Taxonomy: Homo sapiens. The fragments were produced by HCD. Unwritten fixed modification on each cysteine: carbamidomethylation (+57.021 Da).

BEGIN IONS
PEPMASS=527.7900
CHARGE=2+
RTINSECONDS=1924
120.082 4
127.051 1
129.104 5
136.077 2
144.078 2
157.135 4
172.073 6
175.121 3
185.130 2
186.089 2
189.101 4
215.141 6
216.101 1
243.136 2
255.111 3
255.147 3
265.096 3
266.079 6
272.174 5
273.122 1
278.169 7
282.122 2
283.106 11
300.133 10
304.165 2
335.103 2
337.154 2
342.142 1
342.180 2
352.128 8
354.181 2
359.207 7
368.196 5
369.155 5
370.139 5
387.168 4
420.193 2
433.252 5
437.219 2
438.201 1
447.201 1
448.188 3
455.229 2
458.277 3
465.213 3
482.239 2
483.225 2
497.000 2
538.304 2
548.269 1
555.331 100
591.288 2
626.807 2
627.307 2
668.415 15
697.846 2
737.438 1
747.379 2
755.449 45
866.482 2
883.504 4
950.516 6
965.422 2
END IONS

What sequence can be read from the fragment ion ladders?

The neutral mass of the precursor (m/z 527.7900, 2+) is 1053.565 Da.

y series, C-terminal residue first, counted from water plus a proton (19.018):
y1 175.121: +156.103 = R
y2 272.174: +97.053 = P
y3 359.207: +87.033 = S
y4 458.277: +99.070 = V
y5 555.331: +97.054 = P
y6 668.415: +113.084 = L/I
y7 755.449: +87.034 = S
y8 883.504: +128.055 = Q
MH+ minus the last y ion: 171.07 = possibly G + N (order not shown)

Reading the b ions from the N-terminus, with a proton (1.007) as the start:
b2 172.073: +171.066 = possibly G + N (order not shown)
b3 300.133: +128.060 = Q
b4 387.168: +87.035 = S

Sequence with mass gaps: <171.066>QSLPVSPR. Leu and Ile weigh the same, so both are written L.

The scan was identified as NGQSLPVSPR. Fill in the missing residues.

171.066 = NG (calculated 171.064)
The whole peptide comes to 1053.557 Da, against 1053.565 measured.

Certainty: 0.99
Peak assignments: 144.08 -> a2; 172.07 -> b2; 175.12 -> y1; 186.09 -> internal GQ; 216.10 -> internal QS; 255.11 -> internal GQS-H2O; 255.15 -> y2-NH3; 272.17 -> y2; 273.12 -> internal GQS; 278.17 -> y5^2; 282.12 -> b3-H2O; 283.11 -> b3-NH3; 300.13 -> b3; 342.18 -> y3-NH3; 359.21 -> y3; 369.16 -> b4-H2O; 370.14 -> b4-NH3; 387.17 -> b4; 433.25 -> y8-H2O^2; 458.28 -> y4; 482.24 -> b5-H2O; 483.23 -> b5-NH3; 538.30 -> y5-NH3; 555.33 -> y5; 668.42 -> y6; 737.44 -> y7-H2O; 755.45 -> y7; 866.48 -> y8-NH3; 883.50 -> y8